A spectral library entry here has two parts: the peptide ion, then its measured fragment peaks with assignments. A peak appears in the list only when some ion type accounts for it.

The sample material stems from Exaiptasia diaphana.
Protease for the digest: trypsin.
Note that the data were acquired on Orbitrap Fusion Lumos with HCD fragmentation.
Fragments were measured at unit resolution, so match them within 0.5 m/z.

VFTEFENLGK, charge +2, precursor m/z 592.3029
120.10: I = 100 <imm. F>
129.10: I = 39 <y1-H2O>
147.17: I = 33 <y1>
186.13: I = 13 <y2-H2O>
204.22: I = 14 <y2>
219.12: I = 85 <a2>
247.20: I = 34 <b2>
320.18: I = 31 <a3>
431.34: I = 15 <y4>
560.26: I = 18 <y5>
583.60: I = 14 <precursor-H2O++>
707.43: I = 36 <y6>
708.42: I = 16 <y6 M+1>
836.47: I = 24 <y7>
937.48: I = 78 <y8>
938.48: I = 31 <y8 M+1>
Reliability: secure

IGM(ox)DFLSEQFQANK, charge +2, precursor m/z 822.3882
120.10: I = 55 <imm. F>
129.17: I = 100 <y1-H2O>
143.14: I = 18 <a2>
147.08: I = 32 <y1>
171.23: I = 21 <b2>
244.15: I = 23 <y2-NH3>
261.18: I = 28 <y2>
332.23: I = 27 <y3>
433.23: I = 20 <b4>
442.28: I = 18 <y4-H2O>
460.26: I = 22 <y4>
552.35: I = 24 <a5>
580.29: I = 19 <b5>
607.33: I = 21 <y5>
735.39: I = 19 <y6>
813.48: I = 21 <precursor-H2O++>
864.52: I = 27 <y7>
951.57: I = 69 <y8>
952.58: I = 32 <y8 M+1>
1064.66: I = 47 <y9>
1065.60: I = 19 <y9 M+1>
1211.66: I = 23 <y10>
Reliability: secure

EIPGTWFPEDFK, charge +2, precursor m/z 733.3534
120.13: I = 37 <imm. F>
129.15: I = 37 <y1-H2O>
147.14: I = 19 <y1>
159.10: I = 23 <imm. W>
215.21: I = 68 <a2>
294.21: I = 40 <y2>
409.34: I = 17 <y3>
612.31: I = 24 <y10++>
635.39: I = 100 <y5>
636.37: I = 28 <y5 M+1>
782.43: I = 52 <y6>
783.46: I = 19 <y6 M+1>
968.51: I = 29 <y7>
969.50: I = 13 <y7 M+1>
1069.55: I = 15 <y8>
1126.59: I = 36 <y9>
1127.63: I = 30 <y9 M+1>
1223.64: I = 31 <y10>
1224.59: I = 21 <y10 M+1>
Reliability: secure